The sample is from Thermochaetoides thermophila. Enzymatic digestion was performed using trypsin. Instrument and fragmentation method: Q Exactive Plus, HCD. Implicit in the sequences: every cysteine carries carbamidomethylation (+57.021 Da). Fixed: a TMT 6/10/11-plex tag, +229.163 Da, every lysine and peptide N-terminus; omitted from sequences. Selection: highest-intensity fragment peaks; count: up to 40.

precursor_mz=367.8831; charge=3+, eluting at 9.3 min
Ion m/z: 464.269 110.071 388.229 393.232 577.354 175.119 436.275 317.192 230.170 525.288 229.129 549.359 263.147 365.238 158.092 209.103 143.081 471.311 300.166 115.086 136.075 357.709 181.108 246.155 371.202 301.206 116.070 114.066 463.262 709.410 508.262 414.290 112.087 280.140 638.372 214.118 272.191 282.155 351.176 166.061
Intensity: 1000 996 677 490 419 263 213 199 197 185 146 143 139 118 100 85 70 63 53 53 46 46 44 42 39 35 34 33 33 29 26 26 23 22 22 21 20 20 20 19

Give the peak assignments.
y1 at 175.119; y2 at 246.155; y3 at 317.192; y4 at 388.229; y5 at 525.288; y5^2+ at 263.147; y6 at 638.372; y7 at 709.410; b1 at 393.232; b2 at 464.269; b3 at 577.354; b4^2+ at 357.709; y1-17 at 158.092; y2-17 at 229.129; y3-17 at 300.166; y4-17 at 371.202; y5-17 at 508.262; a1 at 365.238; a2 at 436.275; a3 at 549.359; internal AA-28 at 115.086; internal AA at 143.081; internal HA-28 at 181.108; internal HA at 209.103; internal AAA at 214.118; internal HAA at 280.140; internal HAAA at 351.176; Imm-H at 110.071; Imm-R-17 at 112.087; Imm-Y at 136.075; cleaved tag at 230.170

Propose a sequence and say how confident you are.
YAIHAAAR
Estimated probability: 99%